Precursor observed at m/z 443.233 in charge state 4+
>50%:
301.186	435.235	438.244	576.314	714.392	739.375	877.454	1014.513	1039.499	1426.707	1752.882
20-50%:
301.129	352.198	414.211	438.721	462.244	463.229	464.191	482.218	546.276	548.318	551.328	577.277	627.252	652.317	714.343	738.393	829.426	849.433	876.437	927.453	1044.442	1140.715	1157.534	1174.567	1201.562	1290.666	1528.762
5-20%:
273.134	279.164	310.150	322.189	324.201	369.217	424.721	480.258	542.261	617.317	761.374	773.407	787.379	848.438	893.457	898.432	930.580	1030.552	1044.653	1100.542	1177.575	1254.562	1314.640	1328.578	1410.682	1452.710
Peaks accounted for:
ion	m/z
y6	714.392
y4	438.244
y8	1014.513
y7	877.454
b6-NH3	739.375
y3	301.186
b5-NH3	576.314
b8-NH3	1039.499
y5	551.328
b9-H2O	1201.562
y12	1528.762
internal IYHY	577.277
b7-NH3	876.437
b4-NH3	463.229
b6-H2O	738.393
b7-NH3++	438.721
internal HIY	414.211
b4-H2O	462.244
internal LTH	352.198
internal YHY	464.191
internal YH	301.129
internal YHYY	627.252
y10	1290.666
b7	893.457
b4	480.258
y11-NH3	1410.682
b11-NH3	1452.710
internal YH-CO	273.134
y9	1177.575
Suggested sequence: QLTHIYHYYIHGPK
Assignment confidence: 99%
Lower-ranked matches: n/a
Modifications: none
Molecular formula: C85H120N22O20
Cleavages seen: 9 of 13
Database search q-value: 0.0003
Protein: Structural maintenance of chromosomes flexible hinge domain-containing protein 1 (Smchd1, Q6P5D8)
Protein positions: 345-358
Protein's organism: Mus musculus
Measured neutral mass: 1768.903 Da

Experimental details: organism=Mus musculus. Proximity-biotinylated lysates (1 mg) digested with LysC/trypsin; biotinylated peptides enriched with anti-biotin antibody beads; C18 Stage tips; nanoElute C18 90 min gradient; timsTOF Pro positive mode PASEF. Experimental condition: treatment: proximity-dependent biotinylation of Lima1 interactors; extract: anti-biotin antibody enrichment of biotinylated peptides. The peptides result from digestion with trypsin. Instrument of acquisition: timsTOF Pro. Charge deconvolution was applied to those fragments whose charge was readable.